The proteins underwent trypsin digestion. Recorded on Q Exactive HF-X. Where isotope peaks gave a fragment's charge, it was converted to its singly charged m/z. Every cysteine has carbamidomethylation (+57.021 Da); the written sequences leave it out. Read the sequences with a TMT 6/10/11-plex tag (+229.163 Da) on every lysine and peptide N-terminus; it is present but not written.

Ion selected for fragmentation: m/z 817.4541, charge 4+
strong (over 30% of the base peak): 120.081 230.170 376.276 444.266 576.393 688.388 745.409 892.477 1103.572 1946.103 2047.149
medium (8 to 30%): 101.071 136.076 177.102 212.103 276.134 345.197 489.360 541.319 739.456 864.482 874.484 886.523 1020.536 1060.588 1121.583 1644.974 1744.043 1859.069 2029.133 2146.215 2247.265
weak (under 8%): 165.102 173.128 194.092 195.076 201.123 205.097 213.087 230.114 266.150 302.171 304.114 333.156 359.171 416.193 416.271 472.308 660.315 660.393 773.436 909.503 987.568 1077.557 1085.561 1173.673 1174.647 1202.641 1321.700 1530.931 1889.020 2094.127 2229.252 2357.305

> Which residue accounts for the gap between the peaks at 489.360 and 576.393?
Delta = 87.033; match: serine (S) (residue mass 87.032).

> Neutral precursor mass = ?
With 1.00728 as the proton mass, (m/z − 1.00728) × 4 = 3265.787 Da.

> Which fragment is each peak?
376.276 y1; 489.360 y2; 576.393 y3; 739.456 y4; 886.523 y5; 1060.588 y7; 1173.673 y8; 1530.931 y9; 1644.974 y10; 1744.043 y11; 1859.069 y12; 1946.103 y13; 2047.149 y14; 2146.215 y15; 2247.265 y16; 909.503 y20^3; 345.197 b1; 444.266 b2; 541.319 b3; 688.388 b4; 745.409 b5; 892.477 b6; 1020.536 b7; 1121.583 b8; 1321.700 b10; 2094.127 b15; 2029.133 y14-H2O; 2229.252 y16-H2O; 2357.305 y17-H2O; 1103.572 b8-H2O; 1202.641 b9-H2O; 416.271 a2; 660.393 a4; 864.482 a6; 173.128 internal-TV-CO; 177.102 internal-FG-CO; 201.123 internal-TV; 205.097 internal-FG; 212.103 internal-QT-H2O; 230.114 internal-QT; 276.134 internal-FQ; 302.171 internal-TVT; 304.114 internal-TSD; 333.156 internal-GFQ; 472.308 internal-NK; 101.071 immonium Q; 120.081 immonium F; 136.076 immonium Y; 230.170 intact tag

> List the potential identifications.
DVPFGFQTVTSDVNKLSSFYSLK
Probability: 0.99